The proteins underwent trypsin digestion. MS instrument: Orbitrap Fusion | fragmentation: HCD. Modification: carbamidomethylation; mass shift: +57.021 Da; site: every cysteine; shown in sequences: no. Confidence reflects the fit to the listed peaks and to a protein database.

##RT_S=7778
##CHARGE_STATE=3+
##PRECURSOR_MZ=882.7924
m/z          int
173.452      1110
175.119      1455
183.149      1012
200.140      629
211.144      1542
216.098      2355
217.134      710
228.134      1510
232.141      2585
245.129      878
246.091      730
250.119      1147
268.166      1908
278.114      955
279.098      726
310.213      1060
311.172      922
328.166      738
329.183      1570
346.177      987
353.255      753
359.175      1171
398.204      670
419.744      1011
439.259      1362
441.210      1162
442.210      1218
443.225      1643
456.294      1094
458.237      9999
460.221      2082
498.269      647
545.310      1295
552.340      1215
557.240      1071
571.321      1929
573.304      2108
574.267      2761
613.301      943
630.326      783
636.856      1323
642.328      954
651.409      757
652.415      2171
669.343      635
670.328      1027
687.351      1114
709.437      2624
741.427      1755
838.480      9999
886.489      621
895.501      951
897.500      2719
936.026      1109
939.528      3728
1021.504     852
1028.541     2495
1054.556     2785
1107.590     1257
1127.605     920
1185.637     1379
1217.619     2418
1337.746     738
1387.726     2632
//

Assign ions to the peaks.
175.119 y1
232.141 y2
458.237 y4
571.321 y5
741.427 y7
838.480 y8
419.744 y8²⁺
939.528 y9
1054.556 y10
1217.619 y11
1387.726 y13
216.098 b2
329.183 b3
443.225 b4
574.267 b5
687.351 b6
441.210 y4-NH3
1028.541 y19-NH3²⁺
311.172 b3-H2O
557.240 b5-NH3
669.343 b6-H2O
670.328 b6-NH3
183.149 int IP-CO
200.140 int LN-CO
211.144 int IP
217.134 int PF-CO
228.134 int LN
245.129 int PF
246.091 int NM
268.166 int PGL
279.098 int YD
328.166 int PFT-H2O
346.177 int PFT
359.175 int LNM
460.221 int TLNM
573.304 int PFTNI
630.326 int PFTNIG

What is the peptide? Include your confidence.
1. NTLNMIPFTNIGLYDTPGLIPEGR (confidence 0.99)